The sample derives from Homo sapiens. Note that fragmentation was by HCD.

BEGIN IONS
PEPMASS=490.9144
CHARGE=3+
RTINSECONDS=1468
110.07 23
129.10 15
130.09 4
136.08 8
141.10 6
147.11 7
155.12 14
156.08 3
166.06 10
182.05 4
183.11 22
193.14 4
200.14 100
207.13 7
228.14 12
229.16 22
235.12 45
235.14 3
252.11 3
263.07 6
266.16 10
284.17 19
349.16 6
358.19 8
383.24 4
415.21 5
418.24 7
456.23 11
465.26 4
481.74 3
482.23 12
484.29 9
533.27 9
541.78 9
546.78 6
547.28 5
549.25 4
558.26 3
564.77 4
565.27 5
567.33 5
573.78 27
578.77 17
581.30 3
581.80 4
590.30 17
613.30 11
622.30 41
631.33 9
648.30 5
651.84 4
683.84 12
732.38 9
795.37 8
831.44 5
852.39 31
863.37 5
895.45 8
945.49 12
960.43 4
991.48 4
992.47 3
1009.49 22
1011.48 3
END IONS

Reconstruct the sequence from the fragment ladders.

Precursor: m/z 490.9144; charge: 3+; neutral mass: 1469.721 Da.

y series from the C-terminal end, starting value H2O + H+ (19.018):
y1 147.11: +128.09 = K
y2 284.17: +137.06 = H
y3 383.24: +99.07 = V
y4 484.29: +101.05 = T
y5 631.33: +147.04 = M(+15.99)
y6 732.38: +101.05 = T
y7 895.45: +163.07 = Y
y8 1009.49: +114.04 = N
From the last y ion up to MH+: 461.24 = a stretch that the mass alone does not identify

So far the sequence reads [461.24]NYTM[Oxidation]TVHK, with masses in place of the unread parts.

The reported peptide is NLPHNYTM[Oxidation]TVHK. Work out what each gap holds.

Gap 461.24 -> NLPH (461.239)
Total: 1469.709 Da calculated, 1469.721 Da from the precursor.

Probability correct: 0.99
Assignments: 200.14 a2, 235.12 int(PH), 622.30 y10^2, 573.78 y9^2, 110.07 imm(H), 1009.49 y8, 284.17 y2, 590.30 y10-CH4SO^2, 129.10 y1-H2O, 228.14 b2, 945.49 y8-CH4SO, 613.30 y10-H2O^2, 266.16 y2-H2O, 631.33 y5, 732.38 y6, 484.29 y4, 541.78 y9-CH4SO^2, 136.08 imm(Y), 895.45 y7, 147.11 y1, 207.13 int(PH-CO), 349.16 int(PHN), 567.33 y5-CH4SO, 831.44 y7-CH4SO, 565.27 y9-H2O^2 isotope, 564.77 y9-H2O^2, 130.09 y1-NH3, 383.24 y3, 991.48 y8-H2O, 252.11 int(HN), 992.47 y8-NH3
Probable second peptide in the scan: KGFDDSVGR, 2+, precursor 490.75. Ions: 418.24 y4, 533.27 y5, 648.30 y6, 795.37 y7, 852.39 y8